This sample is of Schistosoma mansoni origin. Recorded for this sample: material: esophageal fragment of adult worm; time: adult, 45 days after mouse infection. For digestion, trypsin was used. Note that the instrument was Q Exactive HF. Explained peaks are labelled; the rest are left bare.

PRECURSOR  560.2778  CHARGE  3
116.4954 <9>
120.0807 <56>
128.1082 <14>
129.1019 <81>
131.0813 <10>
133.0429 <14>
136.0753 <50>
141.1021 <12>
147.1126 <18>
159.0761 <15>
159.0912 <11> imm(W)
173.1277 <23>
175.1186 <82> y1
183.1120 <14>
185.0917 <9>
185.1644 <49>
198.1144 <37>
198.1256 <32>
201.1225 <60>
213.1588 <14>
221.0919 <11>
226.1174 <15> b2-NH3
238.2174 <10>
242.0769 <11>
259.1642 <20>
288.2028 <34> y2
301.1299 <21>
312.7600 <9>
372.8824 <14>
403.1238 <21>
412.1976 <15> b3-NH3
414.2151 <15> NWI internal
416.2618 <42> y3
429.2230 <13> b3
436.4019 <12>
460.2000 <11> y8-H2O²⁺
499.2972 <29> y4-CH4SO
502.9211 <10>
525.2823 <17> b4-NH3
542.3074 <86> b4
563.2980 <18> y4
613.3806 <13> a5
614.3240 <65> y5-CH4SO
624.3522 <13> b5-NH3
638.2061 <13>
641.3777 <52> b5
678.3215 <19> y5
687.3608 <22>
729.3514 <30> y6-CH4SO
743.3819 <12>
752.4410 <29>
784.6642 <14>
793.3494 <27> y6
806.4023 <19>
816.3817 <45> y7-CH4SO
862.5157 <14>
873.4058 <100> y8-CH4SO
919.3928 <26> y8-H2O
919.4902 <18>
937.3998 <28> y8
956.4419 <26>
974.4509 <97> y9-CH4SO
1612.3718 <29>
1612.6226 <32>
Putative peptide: KNWIVTGSDDM[Oxidation]QLR
Estimated probability: 0.99
Molecular formula: C71H115N21O24S; Share of listed intensity explained: 50%; Cleavages seen: 10 of 13; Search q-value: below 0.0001; Source protein: Beta'-coat protein (A0A3Q0KCM5); Species: Schistosoma mansoni; Measured neutral mass: 1677.812 Da; Stretches of unproven order: K1-W3, G7-S8